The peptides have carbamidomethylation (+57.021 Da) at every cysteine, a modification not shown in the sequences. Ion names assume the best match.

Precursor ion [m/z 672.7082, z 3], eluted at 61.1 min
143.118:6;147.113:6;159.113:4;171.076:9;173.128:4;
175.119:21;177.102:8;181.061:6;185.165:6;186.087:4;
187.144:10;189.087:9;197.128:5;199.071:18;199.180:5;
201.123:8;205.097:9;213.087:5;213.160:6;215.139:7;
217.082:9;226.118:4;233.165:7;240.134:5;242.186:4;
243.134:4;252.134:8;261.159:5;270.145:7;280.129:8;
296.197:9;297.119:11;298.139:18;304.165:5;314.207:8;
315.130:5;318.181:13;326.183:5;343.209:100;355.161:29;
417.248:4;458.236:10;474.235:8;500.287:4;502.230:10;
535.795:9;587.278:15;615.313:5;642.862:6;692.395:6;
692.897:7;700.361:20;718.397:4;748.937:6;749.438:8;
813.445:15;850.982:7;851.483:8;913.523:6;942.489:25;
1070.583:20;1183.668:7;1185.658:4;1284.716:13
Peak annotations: internal-VT-CO = 173.13, y1 = 175.12, internal-GF-CO = 177.10, internal-LV-CO = 185.17, internal-TI-CO = 187.14, a2 = 189.09, internal-TI-H2O = 197.13, b2-H2O = 199.07, internal-VT = 201.12, internal-GF = 205.10, internal-DP = 213.09, internal-LV = 213.16, internal-TI = 215.14, b2 = 217.08, internal-FL-CO = 233.17, internal-IK = 242.19, internal-EL = 243.13, internal-FL = 261.16, internal-LVT-H2O = 296.20, b3-H2O = 298.14, internal-VGF = 304.17, internal-LVT = 314.21, internal-GFL = 318.18, y3-NH3 = 326.18, y3 = 343.21, b4-H2O = 355.16, internal-VGFL = 417.25, y4 = 458.24, b5-H2O = 502.23, y9++ = 535.80, y5 = 587.28, b6-H2O = 615.31, y11++ = 642.86, y12++ = 692.40, y12++ 13C = 692.90, y6 = 700.36, y13++ = 748.94, y13++ 13C = 749.44, y7 = 813.45, y15++ = 850.98, y15++ 13C = 851.48, y8 = 942.49, y9 = 1070.58, y10 = 1183.67, b11-H2O = 1185.66, y11 = 1284.72
Best hit: ESVGFLVTIKELLEDPAR [very strong, 99%]
PTMs: none
Formula: C91H150N22O29
Calculated monoisotopic mass: 2015.0939 Da
Mass error: +4.4 ppm
Intensity explained: 83%
Taxon: Aliivibrio salmonicida
Measured neutral mass: 2015.103 Da
Residues whose order the peaks leave open: E1-S2, G4-F5, P16-A17

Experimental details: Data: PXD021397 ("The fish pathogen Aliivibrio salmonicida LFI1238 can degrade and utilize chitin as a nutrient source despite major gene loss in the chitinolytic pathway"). The sample material stems from Aliivibrio salmonicida LFI1238. Experimental condition: strain: LFI1238; medium: minimal medium with 1% beta-chitin as sole carbon source; time: mid-exponential phase. Proteolysis: trypsin. Note that the data were acquired on Q Exactive with HCD fragmentation.